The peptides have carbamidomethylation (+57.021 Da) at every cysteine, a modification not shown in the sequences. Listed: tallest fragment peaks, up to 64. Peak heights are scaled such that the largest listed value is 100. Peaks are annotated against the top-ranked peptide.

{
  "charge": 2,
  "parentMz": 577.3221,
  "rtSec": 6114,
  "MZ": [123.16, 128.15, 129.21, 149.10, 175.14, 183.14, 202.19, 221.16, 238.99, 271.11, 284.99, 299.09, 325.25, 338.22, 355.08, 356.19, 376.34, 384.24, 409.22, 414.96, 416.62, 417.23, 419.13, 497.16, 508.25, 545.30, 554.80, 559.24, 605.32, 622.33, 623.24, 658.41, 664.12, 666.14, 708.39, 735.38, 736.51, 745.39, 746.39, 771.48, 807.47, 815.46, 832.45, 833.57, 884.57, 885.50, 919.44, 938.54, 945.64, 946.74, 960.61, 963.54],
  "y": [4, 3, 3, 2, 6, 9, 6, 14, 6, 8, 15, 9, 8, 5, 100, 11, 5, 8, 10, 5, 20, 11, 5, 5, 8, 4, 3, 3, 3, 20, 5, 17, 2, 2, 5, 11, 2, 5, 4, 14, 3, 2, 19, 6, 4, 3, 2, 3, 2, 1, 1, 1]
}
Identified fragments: 175.14 [y1] | 338.22 [y2] | 409.22 [y3] | 416.62 [y7²⁺] | 419.13 [b4] | 508.25 [y4] | 605.32 [y5-NH3] | 622.33 [y5] | 623.24 [y5 13C] | 735.38 [y6] | 736.51 [y6 13C] | 745.39 [b7] | 815.46 [y7-NH3] | 832.45 [y7] | 833.57 [y7 13C]
ID: (-17.03)-QPLPLNVAYR [0.99]
PTMs: cyclisation to pyroglutamate on the N-terminus; Molecular formula: C54H84N14O14; Explained intensity: 29%; Protein's organism: Danio rerio; Precursor neutral mass: 1152.630 Da; Residues the ladder does not order: Q1-L3

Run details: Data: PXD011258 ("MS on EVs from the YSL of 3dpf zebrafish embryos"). Sample organism: Danio rerio. Enzyme used for proteolysis: trypsin. The mass spectrometer used was LTQ Orbitrap, with HCD as the fragmentation method. MS2 resolution: low (0.5 m/z tolerance).